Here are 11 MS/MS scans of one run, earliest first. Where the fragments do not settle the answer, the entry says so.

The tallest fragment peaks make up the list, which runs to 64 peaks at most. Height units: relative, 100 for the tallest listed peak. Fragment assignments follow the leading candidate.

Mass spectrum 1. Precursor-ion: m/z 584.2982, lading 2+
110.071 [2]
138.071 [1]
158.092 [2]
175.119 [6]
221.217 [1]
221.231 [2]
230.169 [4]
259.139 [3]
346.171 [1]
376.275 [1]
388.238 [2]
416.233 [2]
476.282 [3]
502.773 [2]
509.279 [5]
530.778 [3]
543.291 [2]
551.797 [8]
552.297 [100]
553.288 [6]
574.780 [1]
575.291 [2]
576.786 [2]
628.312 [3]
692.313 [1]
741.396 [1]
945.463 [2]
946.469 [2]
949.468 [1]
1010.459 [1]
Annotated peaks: 158.09 y1-NH3, 175.12 y1, 230.17 tag ion, 259.14 y2-NH3, 346.17 y3-NH3, 388.24 a2, 416.23 b2, 476.28 y4, 552.30 p-CH4SO++, 575.29 p-H2O++, 628.31 b4-CH4SO, 692.31 b4, 741.40 b5-CH4SO
Suggested sequence: (+229.16)-GEM(+15.99)ELSTR
Confidence: 0.90
Chemical formula: C44[13C]4H83N12[15N]O18S
Calculated mass: 1166.5804 Da
Organism: Oceanidesulfovibrio marinus
Precursor neutral mass: 1166.582 Da

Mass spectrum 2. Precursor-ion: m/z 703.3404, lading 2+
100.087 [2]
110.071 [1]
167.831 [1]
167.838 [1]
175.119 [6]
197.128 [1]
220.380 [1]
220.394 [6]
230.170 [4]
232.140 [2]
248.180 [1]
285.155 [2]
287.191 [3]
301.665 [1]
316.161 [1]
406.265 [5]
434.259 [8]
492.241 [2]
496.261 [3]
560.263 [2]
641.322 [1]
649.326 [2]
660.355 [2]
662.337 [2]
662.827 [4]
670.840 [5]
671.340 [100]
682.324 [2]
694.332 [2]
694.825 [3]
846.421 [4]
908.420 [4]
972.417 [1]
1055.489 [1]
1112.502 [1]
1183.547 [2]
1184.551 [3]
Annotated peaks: 110.07 imm H, 175.12 y1, 230.17 tag ion, 287.19 b1, 406.27 a2, 434.26 b2, 492.24 b7++, 496.26 y4-CH4SO, 560.26 y4, 660.36 b4, 671.34 p-CH4SO++, 682.32 y6-CH4SO, 694.33 p-H2O++, 694.83 p-NH3++, 846.42 b6, 908.42 y8-CH4SO, 972.42 y8, 1055.49 y9-CH4SO
Suggested sequence: (+229.16)-GFPEGEHTM(+15.99)R
Confidence: 0.99
Chemical formula: C57[13C]4H93N16[15N]O19S
Calculated mass: 1404.6659 Da
Organism: Oceanidesulfovibrio marinus
Precursor neutral mass: 1404.666 Da

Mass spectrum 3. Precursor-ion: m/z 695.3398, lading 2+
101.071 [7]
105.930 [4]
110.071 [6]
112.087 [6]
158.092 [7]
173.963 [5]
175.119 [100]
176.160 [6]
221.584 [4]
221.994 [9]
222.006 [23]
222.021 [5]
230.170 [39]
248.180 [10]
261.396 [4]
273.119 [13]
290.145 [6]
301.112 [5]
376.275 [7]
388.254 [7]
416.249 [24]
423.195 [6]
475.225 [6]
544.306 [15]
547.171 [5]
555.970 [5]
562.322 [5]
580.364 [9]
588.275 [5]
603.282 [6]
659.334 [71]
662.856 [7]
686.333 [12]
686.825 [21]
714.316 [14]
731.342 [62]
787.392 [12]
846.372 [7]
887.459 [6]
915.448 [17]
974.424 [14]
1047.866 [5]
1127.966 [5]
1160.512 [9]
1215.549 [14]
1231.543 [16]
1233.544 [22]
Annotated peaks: 101.07 imm Q, 112.09 imm R-NH3, 158.09 y1-NH3, 175.12 y1, 230.17 tag ion, 273.12 y2-NH3, 290.15 y2, 301.11 int(GQD), 388.25 a1, 416.25 b1, 475.23 y4, 544.31 b2, 603.28 y5, 659.33 b3, 686.33 p-H2O++, 686.83 p-NH3++, 714.32 y6-NH3, 731.34 y6, 787.39 b4, 846.37 y7, 887.46 a5, 915.45 b5, 974.42 y8, 1215.55 b8
Suggested sequence: (+229.16)-WQDQQGQDR
Confidence: 0.99
Chemical formula: C55[13C]4H89N18[15N]O20
Calculated mass: 1388.6636 Da
Organism: Oceanidesulfovibrio marinus
Precursor neutral mass: 1388.665 Da

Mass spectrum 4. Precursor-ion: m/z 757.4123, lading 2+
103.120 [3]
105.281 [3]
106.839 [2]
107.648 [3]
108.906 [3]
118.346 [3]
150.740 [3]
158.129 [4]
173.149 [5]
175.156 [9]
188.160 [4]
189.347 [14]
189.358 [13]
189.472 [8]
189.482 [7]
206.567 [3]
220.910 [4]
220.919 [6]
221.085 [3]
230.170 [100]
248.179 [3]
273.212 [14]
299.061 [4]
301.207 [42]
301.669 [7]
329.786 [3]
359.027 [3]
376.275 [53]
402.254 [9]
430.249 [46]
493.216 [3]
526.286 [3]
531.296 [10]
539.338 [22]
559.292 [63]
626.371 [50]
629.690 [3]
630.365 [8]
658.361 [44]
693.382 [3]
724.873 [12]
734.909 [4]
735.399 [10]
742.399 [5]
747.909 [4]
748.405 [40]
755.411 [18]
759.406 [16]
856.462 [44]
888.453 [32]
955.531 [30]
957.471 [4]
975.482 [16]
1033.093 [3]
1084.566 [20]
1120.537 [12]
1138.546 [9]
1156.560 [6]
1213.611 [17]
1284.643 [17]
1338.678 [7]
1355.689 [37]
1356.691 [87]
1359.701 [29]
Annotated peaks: 230.17 tag ion, 273.21 a1, 301.21 b1, 376.28 y1, 402.25 a2, 430.25 b2, 531.30 a3, 539.34 y2, 559.29 b3, 626.37 y3, 630.37 a4, 658.36 b4, 748.41 p-H2O++, 755.41 y4, 759.41 b5, 856.46 y5, 888.45 b6, 955.53 y6, 957.47 b7-H2O, 975.48 b7, 1084.57 y7, 1120.54 b8-H2O, 1138.55 b8, 1213.61 y8
Suggested sequence: (+229.16)-AEEVTESYK(+229.16)
Confidence: 0.99
Chemical formula: C61[13C]8H110N12[15N]2O23
Calculated mass: 1512.8077 Da
Precursor neutral mass: 1512.810 Da

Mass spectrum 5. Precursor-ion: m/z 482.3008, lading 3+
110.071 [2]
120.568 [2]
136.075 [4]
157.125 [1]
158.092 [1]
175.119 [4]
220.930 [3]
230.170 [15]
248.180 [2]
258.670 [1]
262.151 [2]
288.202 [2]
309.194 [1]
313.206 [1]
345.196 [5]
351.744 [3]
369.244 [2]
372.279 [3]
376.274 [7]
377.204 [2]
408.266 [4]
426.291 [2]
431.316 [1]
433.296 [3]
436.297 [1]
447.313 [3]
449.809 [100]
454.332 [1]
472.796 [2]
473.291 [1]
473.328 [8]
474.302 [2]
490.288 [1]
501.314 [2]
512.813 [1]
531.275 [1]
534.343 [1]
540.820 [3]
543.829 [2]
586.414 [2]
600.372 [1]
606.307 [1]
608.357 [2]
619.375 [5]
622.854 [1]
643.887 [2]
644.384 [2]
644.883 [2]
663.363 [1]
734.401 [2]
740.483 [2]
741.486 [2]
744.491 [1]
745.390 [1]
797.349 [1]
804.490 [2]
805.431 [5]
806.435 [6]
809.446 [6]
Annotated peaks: 158.09 y1-NH3, 175.12 y1, 230.17 tag ion, 472.80 b4++, 501.31 y5, 543.83 b6++, 600.37 b7++, 745.39 y7
Suggested sequence: (+229.16)-IK(+229.16)EDAALAR
Confidence: 0.90
Chemical formula: C58[13C]8H115N15[15N]2O18
Calculated mass: 1443.8815 Da
Organism: Oceanidesulfovibrio marinus
Precursor neutral mass: 1443.881 Da

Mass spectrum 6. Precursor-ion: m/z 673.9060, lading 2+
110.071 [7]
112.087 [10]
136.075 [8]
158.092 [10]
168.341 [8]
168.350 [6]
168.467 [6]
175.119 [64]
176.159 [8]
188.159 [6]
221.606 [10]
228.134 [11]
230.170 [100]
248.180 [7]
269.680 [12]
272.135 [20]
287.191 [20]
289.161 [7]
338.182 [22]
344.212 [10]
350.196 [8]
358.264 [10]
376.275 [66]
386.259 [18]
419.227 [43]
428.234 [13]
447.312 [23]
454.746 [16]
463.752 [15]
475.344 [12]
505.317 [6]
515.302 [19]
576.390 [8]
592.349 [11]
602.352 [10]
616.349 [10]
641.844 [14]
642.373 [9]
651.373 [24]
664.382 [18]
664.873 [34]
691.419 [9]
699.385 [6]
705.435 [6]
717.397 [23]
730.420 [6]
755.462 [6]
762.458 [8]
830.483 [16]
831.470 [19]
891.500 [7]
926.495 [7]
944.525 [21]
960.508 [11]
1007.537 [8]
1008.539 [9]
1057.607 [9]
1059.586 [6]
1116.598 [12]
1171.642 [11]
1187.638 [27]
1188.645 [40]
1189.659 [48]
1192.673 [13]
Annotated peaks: 230.17 tag ion, 287.19 b1, 344.21 b2, 358.26 y1-H2O, 376.28 y1, 505.32 y2, 592.35 y3, 642.37 b6, 705.44 y4, 755.46 b7
Suggested sequence: (+229.16)-GGGGALLSEK(+229.16)
Confidence: 0.90
Chemical formula: C53[13C]8H105N13[15N]2O18
Calculated mass: 1345.7971 Da
Organism: Oceanidesulfovibrio marinus
Precursor neutral mass: 1345.797 Da
Apparently also in the isolation window: (+229.16)-GVETTINLNR (2+), giving 175.12 y1, 289.16 y2, 386.26 b2, 515.30 b3, 616.35 b4, 717.40 b5, 730.42 y6, 830.48 b6, 831.47 y7, 944.53 b7, 960.51 y8, 1057.61 b8, 1171.64 b9

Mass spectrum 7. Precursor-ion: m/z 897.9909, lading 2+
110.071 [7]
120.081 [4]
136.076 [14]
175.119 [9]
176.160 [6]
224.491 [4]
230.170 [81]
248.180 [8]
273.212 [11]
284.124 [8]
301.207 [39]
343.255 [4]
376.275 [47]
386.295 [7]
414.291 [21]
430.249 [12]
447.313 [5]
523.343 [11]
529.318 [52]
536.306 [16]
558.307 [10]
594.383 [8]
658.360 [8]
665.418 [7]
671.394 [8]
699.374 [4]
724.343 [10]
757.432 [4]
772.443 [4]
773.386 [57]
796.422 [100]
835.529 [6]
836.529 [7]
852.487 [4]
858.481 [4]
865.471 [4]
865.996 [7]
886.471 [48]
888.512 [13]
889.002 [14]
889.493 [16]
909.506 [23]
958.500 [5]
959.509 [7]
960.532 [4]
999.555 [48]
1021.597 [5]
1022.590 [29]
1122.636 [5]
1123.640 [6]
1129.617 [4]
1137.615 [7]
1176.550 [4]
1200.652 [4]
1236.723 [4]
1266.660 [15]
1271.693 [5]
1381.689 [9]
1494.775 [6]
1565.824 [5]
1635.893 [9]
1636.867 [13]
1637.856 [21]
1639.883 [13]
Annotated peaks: 136.08 imm Y, 230.17 tag ion, 273.21 a1, 301.21 b1, 376.28 y1, 386.30 a2, 414.29 b2, 529.32 b3, 536.31 y2, 658.36 b4, 699.37 y3, 773.39 b5, 796.42 y4, 858.48 a6, 886.47 b6, 909.51 y5, 999.56 b7, 1022.59 y6, 1137.62 y7, 1266.66 y8, 1381.69 y9, 1494.78 y10
Suggested sequence: (+229.16)-AIDEDILPYC(+57.02)K(+229.16)
Confidence: 0.99
Chemical formula: C75[13C]8H133N15[15N]2O24S
Calculated mass: 1793.9639 Da
Organism: Oceanidesulfovibrio marinus
Precursor neutral mass: 1793.967 Da
Apparently also in the isolation window: (+229.16)-AEQLTGEGLAAFK(+229.16) (2+), giving 430.25 b2, 523.34 y2, 558.31 b3, 594.38 y3, 665.42 y4, 671.39 b4, 772.44 b5, 958.50 b7, 1122.64 y9

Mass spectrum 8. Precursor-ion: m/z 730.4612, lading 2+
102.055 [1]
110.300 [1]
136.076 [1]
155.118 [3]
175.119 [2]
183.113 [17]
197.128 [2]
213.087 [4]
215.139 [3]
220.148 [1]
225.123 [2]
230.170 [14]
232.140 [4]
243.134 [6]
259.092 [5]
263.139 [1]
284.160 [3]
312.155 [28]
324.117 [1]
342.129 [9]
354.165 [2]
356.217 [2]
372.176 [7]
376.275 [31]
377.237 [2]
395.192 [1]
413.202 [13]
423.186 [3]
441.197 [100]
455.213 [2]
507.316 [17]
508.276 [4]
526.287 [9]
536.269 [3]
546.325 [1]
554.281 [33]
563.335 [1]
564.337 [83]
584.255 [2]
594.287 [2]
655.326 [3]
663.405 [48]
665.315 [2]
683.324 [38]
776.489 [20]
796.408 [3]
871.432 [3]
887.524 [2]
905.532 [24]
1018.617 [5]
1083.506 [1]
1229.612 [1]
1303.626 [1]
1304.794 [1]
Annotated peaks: 102.06 imm E, 230.17 tag ion, 376.28 y1
Suggested sequence: (+229.16)-GIETVLIEK(+229.16)
Confidence: 0.60
Precursor neutral mass: 1458.908 Da

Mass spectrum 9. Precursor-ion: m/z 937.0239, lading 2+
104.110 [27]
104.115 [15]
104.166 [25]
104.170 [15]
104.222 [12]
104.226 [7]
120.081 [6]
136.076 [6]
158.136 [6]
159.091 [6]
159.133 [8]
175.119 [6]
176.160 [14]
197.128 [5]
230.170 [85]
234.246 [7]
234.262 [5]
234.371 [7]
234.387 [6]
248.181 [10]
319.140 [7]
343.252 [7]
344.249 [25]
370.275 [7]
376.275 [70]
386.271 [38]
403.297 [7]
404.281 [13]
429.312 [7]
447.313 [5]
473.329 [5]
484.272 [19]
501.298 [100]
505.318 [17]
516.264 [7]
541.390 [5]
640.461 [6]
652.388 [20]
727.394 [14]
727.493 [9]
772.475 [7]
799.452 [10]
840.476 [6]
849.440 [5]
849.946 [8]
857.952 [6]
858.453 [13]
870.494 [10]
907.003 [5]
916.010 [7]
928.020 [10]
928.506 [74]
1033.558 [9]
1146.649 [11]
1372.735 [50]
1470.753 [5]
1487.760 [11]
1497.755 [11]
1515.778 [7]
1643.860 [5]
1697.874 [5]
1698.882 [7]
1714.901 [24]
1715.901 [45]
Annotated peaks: 120.08 imm F, 136.08 imm Y, 230.17 tag ion, 376.28 y1, 386.27 b1, 484.27 b2-NH3, 501.30 b2, 505.32 y2, 652.39 y3, 727.39 b4, 799.45 y4, 840.48 b5, 870.49 y5, 928.51 p-NH3++, 1033.56 y6, 1146.65 y7, 1372.74 y9, 1487.76 y10, 1497.76 b10
Suggested sequence: (+229.16)-RDPEIYAFFEK(+229.16)
Confidence: 0.90
Chemical formula: C83[13C]8H135N17[15N]2O23
Calculated mass: 1872.0187 Da
Precursor neutral mass: 1872.033 Da

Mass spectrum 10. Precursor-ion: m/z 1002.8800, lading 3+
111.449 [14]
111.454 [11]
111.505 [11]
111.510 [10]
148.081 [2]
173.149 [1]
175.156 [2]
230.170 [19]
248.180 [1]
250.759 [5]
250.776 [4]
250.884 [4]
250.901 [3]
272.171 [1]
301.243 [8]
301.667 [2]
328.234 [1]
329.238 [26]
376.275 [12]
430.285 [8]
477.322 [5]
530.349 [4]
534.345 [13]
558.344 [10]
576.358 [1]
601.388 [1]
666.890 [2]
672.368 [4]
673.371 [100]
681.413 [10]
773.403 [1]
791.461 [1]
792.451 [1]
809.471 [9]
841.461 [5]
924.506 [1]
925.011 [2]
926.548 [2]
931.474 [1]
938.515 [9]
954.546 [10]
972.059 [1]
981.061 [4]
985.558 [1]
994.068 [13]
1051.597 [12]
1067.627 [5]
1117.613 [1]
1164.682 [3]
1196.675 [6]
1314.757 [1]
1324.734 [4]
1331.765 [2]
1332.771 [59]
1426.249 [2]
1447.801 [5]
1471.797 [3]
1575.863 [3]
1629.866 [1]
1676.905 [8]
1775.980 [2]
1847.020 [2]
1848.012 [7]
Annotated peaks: 230.17 tag ion, 376.28 y1, 530.35 y3, 773.40 b4, 931.47 b6, 1117.61 y16++
Suggested sequence: (+229.16)-IEWDGTPYEIVEASHYK(+229.16)PGK(+229.16)
Confidence: 0.60
Precursor neutral mass: 3005.618 Da
Apparently also in the isolation window: (+229.16)-VTQDPAILEQFGTK(+229.16) (2+), giving 430.29 b2, 477.32 y2, 534.35 y3, 558.34 b3, 673.37 b4, 681.41 y4, 809.47 y5, 841.46 b6, 938.52 y6, 954.55 b7, 1051.60 y7, 1067.63 b8, 1164.68 y8, 1196.68 b9, 1324.73 b10, 1332.77 y10, 1447.80 y11, 1471.80 b11, 1575.86 y12, 1629.87 b13, 1676.91 y13

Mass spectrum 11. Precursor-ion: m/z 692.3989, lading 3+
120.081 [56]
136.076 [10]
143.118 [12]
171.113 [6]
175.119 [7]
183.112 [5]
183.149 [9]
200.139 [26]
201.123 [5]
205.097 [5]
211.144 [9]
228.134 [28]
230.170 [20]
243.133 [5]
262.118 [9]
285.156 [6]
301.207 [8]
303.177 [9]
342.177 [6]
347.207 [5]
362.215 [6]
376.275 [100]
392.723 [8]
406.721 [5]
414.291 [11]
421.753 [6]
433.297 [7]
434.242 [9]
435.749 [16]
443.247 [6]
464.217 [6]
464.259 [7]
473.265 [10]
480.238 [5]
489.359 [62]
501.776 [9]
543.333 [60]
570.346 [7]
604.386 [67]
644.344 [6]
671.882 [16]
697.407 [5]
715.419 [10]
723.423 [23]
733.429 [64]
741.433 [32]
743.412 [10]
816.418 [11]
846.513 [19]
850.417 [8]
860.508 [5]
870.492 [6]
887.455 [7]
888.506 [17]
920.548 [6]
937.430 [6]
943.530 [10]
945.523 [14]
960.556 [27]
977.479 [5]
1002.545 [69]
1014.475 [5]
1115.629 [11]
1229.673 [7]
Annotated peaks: 120.08 imm F, 143.12 int(GI-CO), 171.11 int(GI), 200.14 int(IN-CO), 205.10 int(FG), 228.13 int(IN), 230.17 tag ion, 243.13 int(LE), 262.12 int(FGG), 285.16 int(GIN), 301.21 b1, 342.18 int(GGIN), 376.28 y1, 414.29 b2, 489.36 y2, 543.33 b3, 604.39 y3, 715.42 y4-H2O, 723.42 b5-H2O, 733.43 y4, 741.43 b5, 846.51 y5, 860.51 a6, 870.49 b6-H2O, 888.51 b6, 943.53 y6-NH3, 945.52 b7, 960.56 y6, 1002.55 b8, 1115.63 b9, 1229.67 b10
Suggested sequence: (+229.16)-ALEPTFGGINLEDIK(+229.16)
Confidence: 0.99
Chemical formula: C89[13C]8H157N19[15N]2O28
Calculated mass: 2074.1716 Da
Precursor neutral mass: 2074.175 Da

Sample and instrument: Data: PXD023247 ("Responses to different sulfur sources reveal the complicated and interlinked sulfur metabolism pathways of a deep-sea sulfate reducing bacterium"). The sample material stems from Oceanidesulfovibrio marinus. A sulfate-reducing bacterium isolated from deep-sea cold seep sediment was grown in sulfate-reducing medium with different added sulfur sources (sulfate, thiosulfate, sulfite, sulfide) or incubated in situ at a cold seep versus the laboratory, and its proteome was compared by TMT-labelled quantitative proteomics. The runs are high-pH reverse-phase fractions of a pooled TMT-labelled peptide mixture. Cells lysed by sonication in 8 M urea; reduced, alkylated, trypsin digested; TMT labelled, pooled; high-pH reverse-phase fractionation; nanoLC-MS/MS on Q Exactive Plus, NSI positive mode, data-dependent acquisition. The peptides result from digestion with trypsin. The spectra come from Q Exactive Plus, and fragmentation was by HCD.